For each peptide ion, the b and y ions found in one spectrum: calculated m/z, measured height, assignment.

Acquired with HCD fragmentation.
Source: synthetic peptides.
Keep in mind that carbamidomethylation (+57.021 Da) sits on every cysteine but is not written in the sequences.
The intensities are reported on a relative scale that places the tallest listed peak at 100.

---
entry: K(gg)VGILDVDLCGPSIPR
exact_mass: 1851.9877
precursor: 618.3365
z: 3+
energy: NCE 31
mz: [175.119, 272.172, 285.174, 313.685, 342.214, 370.719, 385.256, 393.700, 399.235, 420.253, 450.242, 472.288, 477.766, 512.319, 534.308, 569.341, 614.324, 625.403, 626.362, 740.430, 786.393, 839.499, 899.477, 954.525, 1014.504, 1067.609, 1227.640, 1284.662]
I: [4, 34, 18, 5, 8, 2, 5, 13, 4, 2, 3, 11, 8, 16, 2, 47, 2, 13, 100, 29, 82, 10, 11, 47, 9, 13, 3, 2]
ion: ["y(1)", "y(2)", "y(5)(2+)", "y(6)(2+)", "b(2)", "b(6)(2+)", "y(3)", "y(7)(2+)", "b(3)", "b(7)(2+)", "y(8)(2+)", "y(4)", "b(8)(2+)", "b(4)", "b(9)(2+)", "y(5)", "b(10)(2+)", "b(5)", "y(6)", "b(6)", "y(7)", "b(7)", "y(8)", "b(8)", "y(9)", "b(9)", "b(10)", "b(11)"]

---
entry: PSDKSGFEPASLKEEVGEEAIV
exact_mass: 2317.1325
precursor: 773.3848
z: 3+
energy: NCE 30
mz: [118.086, 231.170, 300.119, 424.693, 428.214, 473.219, 508.738, 515.246, 552.254, 719.336, 801.886, 848.378, 851.420, 879.931, 944.452, 945.431, 945.970, 1008.973, 1016.468, 1044.492, 1101.034, 1216.584]
I: [6, 27, 4, 11, 7, 7, 8, 4, 5, 9, 5, 34, 22, 12, 38, 17, 6, 47, 5, 100, 5, 5]
ion: ["y(1)", "y(2)", "b(3)", "b(8)(2+)", "b(4)", "b(9)(2+)", "b(10)(2+)", "b(5)", "b(11)(2+)", "b(7)", "b(15)(2+)", "b(8)", "b(16)(2+)", "b(17)(2+)", "b(18)(2+)", "b(9)", "y(18)(2+)", "b(19)(2+)", "b(10)", "b(20)(2+)", "b(21)(2+)", "b(12)"]

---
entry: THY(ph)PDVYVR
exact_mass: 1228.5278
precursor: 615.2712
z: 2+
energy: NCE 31
mz: [175.119, 239.114, 274.187, 437.251, 482.144, 536.319, 564.747, 651.346, 694.223, 748.399, 793.292, 956.355, 991.428, 1055.423]
I: [14, 75, 3, 7, 48, 36, 41, 5, 5, 100, 4, 4, 68, 2]
ion: ["y(1)", "b(2)", "y(2)", "y(3)", "b(3)", "y(4)", "y(8)(2+)", "y(5)", "b(5)", "y(6)", "b(6)", "b(7)", "y(7)", "b(8)"]

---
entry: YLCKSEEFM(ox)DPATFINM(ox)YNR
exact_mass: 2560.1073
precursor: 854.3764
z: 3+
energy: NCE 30
mz: [175.119, 277.155, 289.162, 413.697, 437.185, 452.225, 487.232, 529.237, 537.755, 565.280, 599.261, 602.754, 621.800, 652.312, 660.268, 708.794, 713.304, 744.313, 781.355, 826.388, 910.398, 973.456, 1057.466, 1074.504, 1142.987, 1145.541, 1204.501, 1242.594, 1319.528, 1357.620]
I: [10, 27, 11, 4, 19, 23, 4, 10, 4, 5, 17, 8, 40, 4, 21, 5, 100, 9, 24, 80, 32, 79, 25, 70, 7, 20, 13, 46, 56, 15]
ion: ["y(1)", "b(2)", "y(2)", "y(6)(2+)", "b(3)", "y(3)", "y(7)(2+)", "b(8)(2+)", "y(8)(2+)", "b(4)", "y(4)", "b(9)(2+)", "y(10)(2+)", "b(5)", "b(10)(2+)", "b(11)(2+)", "y(5)", "b(12)(2+)", "b(6)", "y(6)", "b(7)", "y(7)", "b(8)", "y(8)", "y(18)(2+)", "y(9)", "b(9)", "y(10)", "b(10)", "y(11)"]

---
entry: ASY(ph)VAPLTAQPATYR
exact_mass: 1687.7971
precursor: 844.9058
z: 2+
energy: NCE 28
mz: [175.119, 402.106, 439.230, 501.174, 559.304, 572.212, 594.822, 607.320, 735.378, 806.416, 809.387, 907.463, 1020.547, 1082.492, 1117.600, 1188.637, 1287.706]
I: [2, 21, 1, 26, 5, 12, 4, 15, 5, 8, 3, 10, 3, 2, 100, 23, 6]
ion: ["y(1)", "b(3)", "y(3)", "b(4)", "y(10)(2+)", "b(5)", "y(11)(2+)", "y(5)", "y(6)", "y(7)", "y(14)(2+)", "y(8)", "y(9)", "b(10)", "y(10)", "y(11)", "y(12)"]

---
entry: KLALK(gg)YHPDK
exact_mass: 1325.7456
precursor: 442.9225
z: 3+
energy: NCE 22
mz: [147.113, 242.186, 248.629, 262.140, 313.223, 330.161, 334.726, 359.193, 426.307, 451.230, 484.787, 496.251, 507.772, 543.291, 590.827, 599.833, 659.315, 668.445, 831.509, 901.453, 1014.537]
I: [11, 5, 2, 2, 1, 1, 1, 36, 3, 8, 22, 6, 15, 80, 29, 100, 9, 1, 1, 4, 2]
ion: ["y(1)", "b(2)", "y(4)(2+)", "y(2)", "b(3)", "y(5)(2+)", "b(5)(2+)", "y(3)", "b(4)", "y(6)(2+)", "b(7)(2+)", "y(4)", "y(7)(2+)", "y(8)(2+)", "b(9)(2+)", "y(9)(2+)", "y(5)", "b(5)", "b(6)", "y(6)", "y(7)"]

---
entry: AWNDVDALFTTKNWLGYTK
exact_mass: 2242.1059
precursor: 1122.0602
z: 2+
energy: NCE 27
mz: [248.160, 258.124, 411.224, 468.245, 487.194, 581.329, 586.262, 701.289, 767.409, 771.919, 829.433, 878.967, 881.452, 885.410, 936.481, 993.502, 1009.547, 1032.479, 1110.594, 1211.642, 1358.710, 1471.794, 1542.832, 1657.858, 1775.875]
I: [27, 36, 18, 64, 45, 27, 27, 18, 9, 18, 18, 36, 36, 18, 18, 45, 27, 9, 36, 64, 100, 45, 36, 55, 9]
ion: ["y(2)", "b(2)", "y(3)", "y(4)", "b(4)", "y(5)", "b(5)", "b(6)", "y(6)", "y(13)(2+)", "y(14)(2+)", "y(15)(2+)", "y(7)", "b(8)", "y(16)(2+)", "y(17)(2+)", "y(8)", "b(9)", "y(9)", "y(10)", "y(11)", "y(12)", "y(13)", "y(14)", "b(15)"]